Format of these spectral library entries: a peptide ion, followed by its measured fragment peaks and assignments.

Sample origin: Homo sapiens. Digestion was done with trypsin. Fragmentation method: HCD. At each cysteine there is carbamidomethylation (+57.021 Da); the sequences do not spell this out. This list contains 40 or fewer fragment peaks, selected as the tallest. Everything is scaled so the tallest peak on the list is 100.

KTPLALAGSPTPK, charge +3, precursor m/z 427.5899
110.072 24
120.081 14
129.102 52 y1-H2O
130.086 17 y1-NH3
136.076 38
147.113 34 y1
157.133 23 internal LA-CO
173.129 15
175.119 20
183.149 14 internal PL-CO
185.129 15 internal LA
199.108 11 internal TP
211.144 19 internal PL
221.637 12 y4++
226.155 24 y2-H2O
244.165 100 y2
256.146 20 y5-H2O++
282.181 61 internal PLA
355.197 13
365.255 13
367.270 15
393.088 13
395.264 27 internal PLAL
396.263 12
409.291 12
411.223 15
424.253 25 y4-H2O
440.286 14 b4
442.265 28 y4
483.328 12 a5
493.314 39 b5-H2O
494.306 18
511.325 58 b5
529.298 15 y5
568.307 18 y6-H2O
586.319 90 y6
606.399 21 b6-H2O
624.406 33 b6
639.348 15 y7-H2O
657.355 85 y7
Confidence: 0.99